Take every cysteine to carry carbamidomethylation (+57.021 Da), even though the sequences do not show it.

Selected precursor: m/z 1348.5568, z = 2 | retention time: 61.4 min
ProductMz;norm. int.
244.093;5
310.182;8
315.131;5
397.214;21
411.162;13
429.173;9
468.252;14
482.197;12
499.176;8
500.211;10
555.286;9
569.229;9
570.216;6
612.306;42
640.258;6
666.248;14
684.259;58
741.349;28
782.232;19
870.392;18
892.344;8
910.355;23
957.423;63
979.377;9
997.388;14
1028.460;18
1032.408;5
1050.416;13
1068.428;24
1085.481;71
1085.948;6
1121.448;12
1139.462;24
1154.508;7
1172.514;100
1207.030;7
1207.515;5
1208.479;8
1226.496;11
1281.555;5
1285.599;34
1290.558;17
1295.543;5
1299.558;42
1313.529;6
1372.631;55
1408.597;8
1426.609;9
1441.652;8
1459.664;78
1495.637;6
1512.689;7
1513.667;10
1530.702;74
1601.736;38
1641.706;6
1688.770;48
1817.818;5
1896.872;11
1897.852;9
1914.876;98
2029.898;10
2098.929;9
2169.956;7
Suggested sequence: GGAGGEAS[Phospho]DPESAASSLSGASEEGSASER[Label:13C(6)]
P(correct): 99%
PTMs: phosphorylation on S8 and a heavy SILAC label on R29
Calculated mass: 2695.0826 Da
Cleavages seen: 22 of 28
Source protein: Coiled-coil domain-containing protein 106 (CCDC106, Q9BWC9)
Ion assignments: y12 at 1172.514, y20 at 1914.876, y15 at 1459.664, y16 at 1530.702, y11 at 1085.481, y9 at 957.423, b9-H3PO4 at 684.259, y14 at 1372.631, y18 at 1688.770, y6 at 612.306, precursor-H3PO4^2+ at 1299.558, y17 at 1601.736, y13 at 1285.599, y7 at 741.349, b13-H3PO4 at 1068.428, b14-H3PO4 at 1139.462, b11-H3PO4 at 910.355, y3 at 397.214, b9 at 782.232, y8 at 870.392, y10 at 1028.460, y4 at 468.252, b12-H3PO4 at 997.388, b6-H2O at 411.162, b7-H2O at 482.197, b15-H3PO4 at 1226.496, b7 at 500.211, y21 at 2029.898, b6 at 429.173, y5 at 555.286, y22-H3PO4 at 2098.929, y20-NH3 at 1897.852, b8-H3PO4 at 569.229, b17-H3PO4 at 1426.609, y2 at 310.182, y15-H2O at 1441.652, y12-H2O at 1154.508, y26-H3PO4^2+ at 1207.030, y16-H2O at 1512.689, y23-H3PO4 at 2169.956, b20-H3PO4 at 1641.706, b16-H3PO4 at 1313.529, int. GGE at 244.093, int. AGGE at 315.131, y19 at 1817.818

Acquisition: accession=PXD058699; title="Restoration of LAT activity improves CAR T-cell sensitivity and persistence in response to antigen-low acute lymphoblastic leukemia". Sampled organism(s): Homo sapiens. The sample: strain: Jurkat (CD22BBz CAR clone) co-incubated with NALM6; material: cells; time: 15 min co-incubation; extract: phosphopeptides (TiO2 and Fe-NTA enrichment); fraction: high pH fraction 6. Proteins were cut into peptides with trypsin. Fragmentation by HCD; spectra measured on Q Exactive HF-X.